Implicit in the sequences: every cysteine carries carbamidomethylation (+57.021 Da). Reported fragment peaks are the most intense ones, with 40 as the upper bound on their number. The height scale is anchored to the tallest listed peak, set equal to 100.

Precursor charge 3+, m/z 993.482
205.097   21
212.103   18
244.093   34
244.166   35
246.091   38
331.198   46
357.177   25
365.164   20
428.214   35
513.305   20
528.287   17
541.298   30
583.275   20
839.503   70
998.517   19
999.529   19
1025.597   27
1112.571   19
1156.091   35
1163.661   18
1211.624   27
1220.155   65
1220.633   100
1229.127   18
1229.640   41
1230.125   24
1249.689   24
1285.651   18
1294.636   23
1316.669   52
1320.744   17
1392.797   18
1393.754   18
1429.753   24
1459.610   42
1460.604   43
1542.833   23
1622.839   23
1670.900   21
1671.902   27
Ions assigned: y2 244.166 | y3 331.198 | y8 839.503 | y10 1025.597 | y10²⁺ 513.305 | y12 1249.689 | y13 1320.744 | y23²⁺ 1229.127 | b3 246.091
Top candidate: GMGFEFSDIEMLTEAASHSVPNIAISPK
Assignment confidence: probable
PTMs: none | Molecular formula: C131H204N32O43S2 | Monoisotopic mass: 2977.4201 Da | Cleavages seen: 8 of 27 | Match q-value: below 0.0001 | Order not fixed by the main ion series: G1-G3, F4-E5, F6-A15, S17-H18, S19-V20, P21-I25, P27-K28
Likely co-fragmented peptide: AIENLPIENESVQLISNTLFNHLTNR (3+), giving b4 428.214 | b5 541.298 | y10 1229.640 | y11 1316.669 | y12 1429.753 | y13 1542.833 | y14 1670.900

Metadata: Digested with trypsin. Peptide fragmentation: HCD.